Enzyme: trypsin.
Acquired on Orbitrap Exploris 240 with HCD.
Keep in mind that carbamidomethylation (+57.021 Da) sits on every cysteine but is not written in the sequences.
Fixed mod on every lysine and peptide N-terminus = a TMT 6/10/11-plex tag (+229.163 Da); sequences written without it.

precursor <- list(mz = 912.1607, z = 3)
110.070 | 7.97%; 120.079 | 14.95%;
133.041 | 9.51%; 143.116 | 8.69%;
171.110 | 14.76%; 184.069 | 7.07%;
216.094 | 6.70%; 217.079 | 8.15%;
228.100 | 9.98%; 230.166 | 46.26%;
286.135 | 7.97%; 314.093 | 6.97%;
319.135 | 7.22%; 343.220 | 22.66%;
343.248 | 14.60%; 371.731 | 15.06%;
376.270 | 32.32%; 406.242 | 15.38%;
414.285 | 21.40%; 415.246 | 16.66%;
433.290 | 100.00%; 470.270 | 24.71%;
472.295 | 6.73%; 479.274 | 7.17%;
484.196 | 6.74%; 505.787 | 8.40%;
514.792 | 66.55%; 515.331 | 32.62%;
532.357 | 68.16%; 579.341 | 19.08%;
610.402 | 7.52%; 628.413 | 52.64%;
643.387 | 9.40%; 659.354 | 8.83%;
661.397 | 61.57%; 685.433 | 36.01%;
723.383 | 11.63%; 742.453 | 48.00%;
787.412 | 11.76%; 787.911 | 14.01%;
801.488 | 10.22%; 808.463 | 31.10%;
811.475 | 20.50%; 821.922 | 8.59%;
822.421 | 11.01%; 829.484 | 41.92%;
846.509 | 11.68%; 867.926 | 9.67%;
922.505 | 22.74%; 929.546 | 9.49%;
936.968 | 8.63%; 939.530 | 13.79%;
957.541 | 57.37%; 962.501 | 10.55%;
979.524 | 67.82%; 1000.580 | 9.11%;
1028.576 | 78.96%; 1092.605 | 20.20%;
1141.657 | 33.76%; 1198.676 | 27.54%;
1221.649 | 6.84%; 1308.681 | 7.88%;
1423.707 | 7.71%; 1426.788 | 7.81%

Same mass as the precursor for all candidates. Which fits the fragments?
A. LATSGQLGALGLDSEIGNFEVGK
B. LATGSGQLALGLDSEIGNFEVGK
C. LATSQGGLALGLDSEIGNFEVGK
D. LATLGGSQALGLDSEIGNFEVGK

Choice D (LATLGGSQALGLDSEIGNFEVGK). The b and y ions that match come to 19 for A, 19 for B, 19 for C and 23 for D.

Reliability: very strong
Fragment annotation:
- 120.079: imm(F)
- 143.116: LG-CO internal
- 171.110: LG internal
- 216.094: SQ internal
- 217.079: SE internal
- 230.166: intact tag
- 286.135: GLD internal
- 319.135: GNF internal
- 343.248: b(1)
- 376.270: y(1)
- 414.285: b(2)
- 433.290: y(2)
- 515.331: b(3)
- 532.357: y(3)
- 610.402: b(4)-H2O
- 628.413: b(4)
- 643.387: y(4)-H2O
- 661.397: y(4)
- 685.433: b(5)
- 742.453: b(6)
- 801.488: a(7)
- 808.463: y(5)
- 811.475: b(7)-H2O
- 829.484: b(7)
- 922.505: y(6)
- 929.546: a(8)
- 939.530: b(8)-H2O
- 957.541: b(8)
- 962.501: y(7)-NH3
- 979.524: y(7)
- 1000.580: a(9)
- 1028.576: b(9)
- 1092.605: y(8)
- 1141.657: b(10)
- 1198.676: b(11)
- 1221.649: y(9)
- 1308.681: y(10)
- 1423.707: y(11)
- 1426.788: b(13)